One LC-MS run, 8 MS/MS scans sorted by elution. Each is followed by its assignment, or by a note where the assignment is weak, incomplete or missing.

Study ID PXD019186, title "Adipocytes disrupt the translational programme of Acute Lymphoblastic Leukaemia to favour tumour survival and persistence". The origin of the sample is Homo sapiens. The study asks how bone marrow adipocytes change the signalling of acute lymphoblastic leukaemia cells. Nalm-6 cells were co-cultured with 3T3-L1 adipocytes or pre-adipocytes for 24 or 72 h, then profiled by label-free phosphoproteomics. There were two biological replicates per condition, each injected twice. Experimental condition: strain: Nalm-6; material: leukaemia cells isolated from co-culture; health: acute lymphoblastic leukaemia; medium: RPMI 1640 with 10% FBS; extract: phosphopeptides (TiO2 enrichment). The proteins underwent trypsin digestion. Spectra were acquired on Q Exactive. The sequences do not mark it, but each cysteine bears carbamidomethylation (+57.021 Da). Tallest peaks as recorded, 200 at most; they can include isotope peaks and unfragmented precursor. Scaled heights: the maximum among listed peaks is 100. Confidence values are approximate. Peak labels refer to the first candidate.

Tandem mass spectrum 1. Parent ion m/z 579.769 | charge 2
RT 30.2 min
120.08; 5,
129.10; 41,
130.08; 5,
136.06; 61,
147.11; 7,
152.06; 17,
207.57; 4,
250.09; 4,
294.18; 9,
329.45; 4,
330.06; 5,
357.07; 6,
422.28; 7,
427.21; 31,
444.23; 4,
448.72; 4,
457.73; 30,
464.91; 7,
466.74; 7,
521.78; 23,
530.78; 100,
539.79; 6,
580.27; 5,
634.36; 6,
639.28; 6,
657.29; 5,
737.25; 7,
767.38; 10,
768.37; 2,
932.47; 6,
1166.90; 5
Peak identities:
120.08,imm(F)
129.10,y1-H2O
147.11,y1
294.18,y2
422.28,y3
427.21,b4-H3PO4
457.73,b8-H3PO4²⁺
530.78,parent-H3PO4²⁺
634.36,y5
639.28,b6-H3PO4
767.38,b7-H3PO4
Call: RSNS[+79.9663]PDKFK
Probability: 80%
Competing matches: RS[+79.9663]NSPDKFK - 20%

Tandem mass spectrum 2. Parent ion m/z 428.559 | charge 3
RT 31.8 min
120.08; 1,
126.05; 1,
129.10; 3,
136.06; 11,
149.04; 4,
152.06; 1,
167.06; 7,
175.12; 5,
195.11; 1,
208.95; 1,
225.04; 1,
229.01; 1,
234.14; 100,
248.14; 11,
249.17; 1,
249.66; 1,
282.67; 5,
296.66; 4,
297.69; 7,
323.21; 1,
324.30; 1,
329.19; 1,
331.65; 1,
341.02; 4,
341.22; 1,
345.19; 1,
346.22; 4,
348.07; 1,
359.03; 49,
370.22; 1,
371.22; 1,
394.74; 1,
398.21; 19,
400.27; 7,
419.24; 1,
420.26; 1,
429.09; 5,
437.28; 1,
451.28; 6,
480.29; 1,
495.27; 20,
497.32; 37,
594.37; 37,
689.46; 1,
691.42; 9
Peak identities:
175.12,y1
195.11,internal-PP
248.14,b5-H3PO4²⁺
249.17,y4²⁺
296.66,b6-H3PO4²⁺
297.69,y5²⁺
323.21,internal-PPK
329.19,b3
345.19,b7-H3PO4²⁺
346.22,y6²⁺
394.74,y7²⁺
398.21,b4-H3PO4
400.27,y3
420.26,internal-PPPK
480.29,y4-NH3
495.27,b5-H3PO4
497.32,y4
594.37,y5
691.42,y6
Call: RTAS[+79.9663]PPPPPKR
Probability: 98%

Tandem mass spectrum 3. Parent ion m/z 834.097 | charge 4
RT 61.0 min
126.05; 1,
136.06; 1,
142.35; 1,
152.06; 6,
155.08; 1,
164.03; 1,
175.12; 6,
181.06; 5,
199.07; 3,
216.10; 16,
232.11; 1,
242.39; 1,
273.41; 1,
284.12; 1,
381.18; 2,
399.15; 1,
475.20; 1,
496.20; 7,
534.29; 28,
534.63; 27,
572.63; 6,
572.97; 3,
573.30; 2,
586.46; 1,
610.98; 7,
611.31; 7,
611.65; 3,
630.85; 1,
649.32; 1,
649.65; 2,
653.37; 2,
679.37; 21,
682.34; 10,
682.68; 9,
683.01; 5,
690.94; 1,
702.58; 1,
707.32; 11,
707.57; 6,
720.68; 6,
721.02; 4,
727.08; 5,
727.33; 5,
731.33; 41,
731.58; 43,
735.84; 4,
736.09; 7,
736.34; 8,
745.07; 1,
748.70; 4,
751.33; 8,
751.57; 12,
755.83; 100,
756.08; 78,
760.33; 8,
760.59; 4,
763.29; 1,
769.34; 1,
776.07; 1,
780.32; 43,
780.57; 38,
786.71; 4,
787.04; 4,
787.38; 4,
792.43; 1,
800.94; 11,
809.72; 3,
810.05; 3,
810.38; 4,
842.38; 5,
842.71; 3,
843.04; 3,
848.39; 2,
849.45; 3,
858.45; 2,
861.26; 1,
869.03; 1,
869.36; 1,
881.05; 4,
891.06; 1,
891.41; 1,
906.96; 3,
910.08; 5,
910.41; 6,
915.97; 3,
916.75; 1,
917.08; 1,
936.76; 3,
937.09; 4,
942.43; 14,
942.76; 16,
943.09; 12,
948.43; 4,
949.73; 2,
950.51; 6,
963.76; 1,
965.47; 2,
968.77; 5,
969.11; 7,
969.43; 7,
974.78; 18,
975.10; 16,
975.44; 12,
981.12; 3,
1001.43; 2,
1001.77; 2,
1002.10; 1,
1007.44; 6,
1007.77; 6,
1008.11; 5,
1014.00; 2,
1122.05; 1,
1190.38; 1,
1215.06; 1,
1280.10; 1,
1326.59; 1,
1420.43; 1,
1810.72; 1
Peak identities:
175.12,y1
199.07,b2-NH3
216.10,b2
284.12,internal-PGE
381.18,internal-PPGE
399.15,internal-PGED
496.20,internal-PPGED
534.29,y14³⁺
534.63,y14³⁺+i
572.63,y15³⁺
572.97,y15³⁺+i
573.30,y15³⁺+2i
610.98,y16³⁺
611.31,y16³⁺+i
611.65,y16³⁺+2i
630.85,y11²⁺
649.32,y17³⁺
653.37,y5
679.37,y12²⁺
682.34,y18³⁺
682.68,y18³⁺+i
683.01,y18³⁺+2i
720.68,y19³⁺
721.02,y19³⁺+i
780.32,b8-H3PO4
792.43,y14-NH3²⁺
800.94,y14²⁺
849.45,y15-H2O²⁺
858.45,y15²⁺
861.26,b8-NH3
906.96,y16-H2O²⁺
915.97,y16²⁺
950.51,y8
1014.00,y18-H2O²⁺
1122.05,y20-H3PO4²⁺
Call: SQPPGEDS[+79.9663]DT[+79.9663]DVDDDSRPPGRPAEVHLER
Probability: 85%
Competing matches: SQPPGEDS[+79.9663]DTDVDDDS[+79.9663]RPPGRPAEVHLER - 5%

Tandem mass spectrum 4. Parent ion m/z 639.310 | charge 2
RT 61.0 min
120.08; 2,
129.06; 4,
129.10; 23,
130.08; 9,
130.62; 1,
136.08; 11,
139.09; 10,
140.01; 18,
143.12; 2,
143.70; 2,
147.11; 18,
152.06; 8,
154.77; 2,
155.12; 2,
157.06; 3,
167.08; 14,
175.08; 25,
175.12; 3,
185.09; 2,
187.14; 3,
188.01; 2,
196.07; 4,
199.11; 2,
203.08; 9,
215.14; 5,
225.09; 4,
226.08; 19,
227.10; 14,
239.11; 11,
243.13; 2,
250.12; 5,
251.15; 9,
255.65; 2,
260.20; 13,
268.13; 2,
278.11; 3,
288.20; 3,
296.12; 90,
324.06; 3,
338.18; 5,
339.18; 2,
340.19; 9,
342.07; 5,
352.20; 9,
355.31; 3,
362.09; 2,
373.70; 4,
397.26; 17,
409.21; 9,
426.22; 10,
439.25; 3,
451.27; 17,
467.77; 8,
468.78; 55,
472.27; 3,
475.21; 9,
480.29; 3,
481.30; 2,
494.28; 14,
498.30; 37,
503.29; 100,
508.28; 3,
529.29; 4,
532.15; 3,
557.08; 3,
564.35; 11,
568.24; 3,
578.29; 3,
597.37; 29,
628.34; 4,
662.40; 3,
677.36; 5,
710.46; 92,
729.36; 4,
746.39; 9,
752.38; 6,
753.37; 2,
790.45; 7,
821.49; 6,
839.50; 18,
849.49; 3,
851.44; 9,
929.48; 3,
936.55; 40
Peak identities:
129.10,y1-H2O
130.08,y1-NH3
147.11,y1
157.06,b2-H2O
199.11,internal-PE-CO
215.14,internal-EL-CO
227.10,internal-PE
239.11,internal-TH
243.13,internal-EL
251.15,internal-HL
260.20,y2
324.06,b3-H2O
338.18,internal-VTH
340.19,internal-PEL
342.07,b3
352.20,internal-THL
397.26,y3
439.25,internal-PELV
451.27,internal-LVTH
468.78,y8²⁺
480.29,y4-H2O
498.30,y4
503.29,y9-H3PO4²⁺
597.37,y5
677.36,internal-PELVTH
710.46,y6
821.49,y7-H2O
839.50,y7
936.55,y8
Call: SSS[+79.9663]PELVTHLK
Probability: 95%

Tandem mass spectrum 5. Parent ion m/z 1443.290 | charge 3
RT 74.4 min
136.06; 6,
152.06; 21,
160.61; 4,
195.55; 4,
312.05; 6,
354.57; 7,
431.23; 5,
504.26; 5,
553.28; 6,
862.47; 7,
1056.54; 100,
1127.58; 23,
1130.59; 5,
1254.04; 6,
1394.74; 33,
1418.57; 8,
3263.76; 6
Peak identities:
504.26,y4
553.28,internal-PPCVV
1056.54,y9
1127.58,y10
1254.04,b24-H3PO4²⁺
1394.74,y13
1418.57,b27-H3PO4²⁺
Call: VKLDDDS[+79.9663]DDDEESKEGQESSSSAANTNPAVAPPCVVVEEK
Probability: 10%
Competing matches: VKLDDDSDDDEESKEGQESSSS[+79.9663]AANTNPAVAPPCVVVEEK - 10%; VKLDDDSDDDEESKEGQES[+79.9663]SSSAANTNPAVAPPCVVVEEK - 10%; VKLDDDSDDDEESKEGQESS[+79.9663]SSAANTNPAVAPPCVVVEEK - 10%

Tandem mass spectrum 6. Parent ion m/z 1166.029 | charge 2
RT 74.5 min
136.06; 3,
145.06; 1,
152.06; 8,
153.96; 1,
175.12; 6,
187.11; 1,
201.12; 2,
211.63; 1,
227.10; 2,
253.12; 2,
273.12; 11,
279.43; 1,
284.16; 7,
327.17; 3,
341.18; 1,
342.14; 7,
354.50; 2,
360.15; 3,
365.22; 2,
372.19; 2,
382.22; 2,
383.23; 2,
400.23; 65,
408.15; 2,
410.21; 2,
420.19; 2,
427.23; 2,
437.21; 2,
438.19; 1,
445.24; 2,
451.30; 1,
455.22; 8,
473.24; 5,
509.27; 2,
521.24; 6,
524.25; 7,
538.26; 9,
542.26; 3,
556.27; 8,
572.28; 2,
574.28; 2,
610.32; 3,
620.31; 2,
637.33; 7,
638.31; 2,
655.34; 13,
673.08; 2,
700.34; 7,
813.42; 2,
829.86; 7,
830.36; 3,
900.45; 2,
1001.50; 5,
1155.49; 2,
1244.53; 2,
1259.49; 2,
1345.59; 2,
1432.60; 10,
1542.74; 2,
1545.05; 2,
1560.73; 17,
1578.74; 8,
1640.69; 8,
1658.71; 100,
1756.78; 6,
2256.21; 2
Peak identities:
145.06,b2
175.12,y1
201.12,internal-SL
227.10,internal-PE
273.12,b3
342.14,b4-H2O
360.15,b4
382.22,y3-H2O
400.23,y3
445.24,a5
455.22,b5-H2O
473.24,b5
556.27,b6-H2O
572.28,y5
574.28,b6
655.34,b7-H2O
700.34,y6
813.42,y7
829.86,y14²⁺
830.36,y14²⁺+i
900.45,y8
1001.50,y9
1244.53,y10
1345.59,y11
1432.60,y12
1640.69,y14-H2O
1658.71,y14
Call: SGQSLTVPESTY[+79.9663]TSIQGDPQR
Probability: 75%
Competing matches: SGQSLTVPEST[+79.9663]YTSIQGDPQR - 15%; SGQSLTVPESTYT[+79.9663]SIQGDPQR - 5%

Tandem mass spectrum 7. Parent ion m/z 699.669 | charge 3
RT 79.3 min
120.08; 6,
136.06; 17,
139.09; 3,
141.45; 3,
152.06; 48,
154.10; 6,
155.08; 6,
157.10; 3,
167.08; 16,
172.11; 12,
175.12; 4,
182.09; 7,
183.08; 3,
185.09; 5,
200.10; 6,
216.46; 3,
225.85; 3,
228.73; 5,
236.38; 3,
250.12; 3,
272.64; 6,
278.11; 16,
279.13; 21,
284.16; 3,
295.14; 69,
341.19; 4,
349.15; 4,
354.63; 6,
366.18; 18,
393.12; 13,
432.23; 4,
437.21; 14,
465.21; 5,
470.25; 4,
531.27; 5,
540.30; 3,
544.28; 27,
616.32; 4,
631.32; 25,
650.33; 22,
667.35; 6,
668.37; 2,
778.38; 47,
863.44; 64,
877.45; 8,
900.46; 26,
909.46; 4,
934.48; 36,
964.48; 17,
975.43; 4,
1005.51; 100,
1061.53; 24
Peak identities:
120.08,imm(F)
172.11,a2
175.12,y1
182.09,b2-H2O
183.08,b2-NH3
200.10,b2
272.64,y5²⁺
284.16,internal-PSV
531.27,y10²⁺
544.28,y5
631.32,y6
778.38,y7
877.45,y8
900.46,y17-H3PO4²⁺
964.48,y9
1061.53,y10
Call: QAPFRS[+79.9663]PTAPSVFSPTGNR
Probability: 70%
Competing matches: QAPFRSPT[+79.9663]APSVFSPTGNR - 20%

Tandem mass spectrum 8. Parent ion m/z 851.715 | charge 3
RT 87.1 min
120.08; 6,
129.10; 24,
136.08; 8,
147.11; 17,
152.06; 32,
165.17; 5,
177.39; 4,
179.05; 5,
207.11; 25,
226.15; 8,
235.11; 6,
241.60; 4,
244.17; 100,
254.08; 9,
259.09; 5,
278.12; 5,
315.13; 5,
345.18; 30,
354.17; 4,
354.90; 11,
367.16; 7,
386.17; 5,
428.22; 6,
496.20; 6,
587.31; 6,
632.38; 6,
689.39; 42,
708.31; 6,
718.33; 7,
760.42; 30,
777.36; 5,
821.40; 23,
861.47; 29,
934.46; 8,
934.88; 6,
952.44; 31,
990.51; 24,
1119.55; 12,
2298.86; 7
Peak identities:
120.08,imm(F)
129.10,y1-H2O
147.11,y1
207.11,a2
226.15,y2-H2O
235.11,b2
244.17,y2
259.09,internal-EE
689.39,y7
760.42,y8
821.40,b7
861.47,y9
952.44,b8
990.51,y10
1119.55,y11
Call: SFSKEELMSS[+79.9663]DLEETAGSTSIPK
Probability: 60%
Competing matches: SFSKEELMS[+79.9663]SDLEETAGSTSIPK - 40%